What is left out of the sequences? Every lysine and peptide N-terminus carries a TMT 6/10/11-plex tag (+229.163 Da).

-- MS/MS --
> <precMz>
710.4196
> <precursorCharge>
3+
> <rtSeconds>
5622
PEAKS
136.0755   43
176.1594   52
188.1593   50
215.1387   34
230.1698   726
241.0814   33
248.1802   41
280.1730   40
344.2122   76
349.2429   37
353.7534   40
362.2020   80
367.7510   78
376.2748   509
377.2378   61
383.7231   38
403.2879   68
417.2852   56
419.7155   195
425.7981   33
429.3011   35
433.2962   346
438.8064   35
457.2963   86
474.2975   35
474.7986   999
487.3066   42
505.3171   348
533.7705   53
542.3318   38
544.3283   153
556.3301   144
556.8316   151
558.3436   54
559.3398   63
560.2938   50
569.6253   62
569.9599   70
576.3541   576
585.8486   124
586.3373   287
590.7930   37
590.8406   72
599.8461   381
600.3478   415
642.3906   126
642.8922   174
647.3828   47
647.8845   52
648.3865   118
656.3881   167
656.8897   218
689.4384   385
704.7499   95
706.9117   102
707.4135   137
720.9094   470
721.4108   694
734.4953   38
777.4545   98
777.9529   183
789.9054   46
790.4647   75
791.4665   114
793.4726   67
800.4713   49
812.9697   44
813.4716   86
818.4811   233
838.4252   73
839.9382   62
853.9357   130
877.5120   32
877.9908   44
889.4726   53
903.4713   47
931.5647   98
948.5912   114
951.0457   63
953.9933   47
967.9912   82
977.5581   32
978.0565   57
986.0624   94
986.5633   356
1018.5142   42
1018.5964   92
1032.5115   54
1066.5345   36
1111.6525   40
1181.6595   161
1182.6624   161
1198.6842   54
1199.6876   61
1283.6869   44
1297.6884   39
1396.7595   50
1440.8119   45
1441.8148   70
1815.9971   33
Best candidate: FKVDYSLELAEK
Assignment confidence: 0.99
Not ruled out: none
Molecular formula: C91[13C]12H164N17[15N]3O27
Precursor mass error: -0.9 ppm
Intensity explained: 64%
Bonds covered: 11 of 11
Protein's organism: Drosophila melanogaster
Precursor neutral mass: 2128.237 Da
Ions assigned: Y immonium (136.0755), cleaved tag (230.1698), a1 (349.2429), b2^2+ (367.7510), y1 (376.2748), b1 (377.2378), b3^2+ (417.2852), b4^2+ (474.7986), y2-18 (487.3066), y2 (505.3171), b5^2+ (556.3301), b5^2+ iso1 (556.8316), y3-18 (558.3436), y3 (576.3541), b6-18^2+ (590.8406), b6^2+ (599.8461), b6^2+ iso1 (600.3478), b7-18^2+ (647.3828), b7-18^2+ iso1 (647.8845), b7^2+ (656.3881), b7^2+ iso1 (656.8897), y4 (689.4384), prec-17^3+ (704.7499), b8^2+ (720.9094), b8^2+ iso1 (721.4108), b2 (734.4953), b9^2+ (777.4545), b9^2+ iso1 (777.9529), y5-18 (800.4713), b10^2+ (812.9697), b10^2+ iso1 (813.4716), y5 (818.4811), y6 (931.5647), b4 (948.5912), y7 (1018.5964), b5 (1111.6525), y8 (1181.6595), y8 iso1 (1182.6624), b6 (1198.6842), b6 iso1 (1199.6876), b8 (1440.8119), b8 iso1 (1441.8148)

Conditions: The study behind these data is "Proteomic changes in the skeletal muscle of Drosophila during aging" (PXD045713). The origin of the sample is Drosophila melanogaster. The peptides result from digestion with trypsin. Acquisition: HCD on Orbitrap Fusion.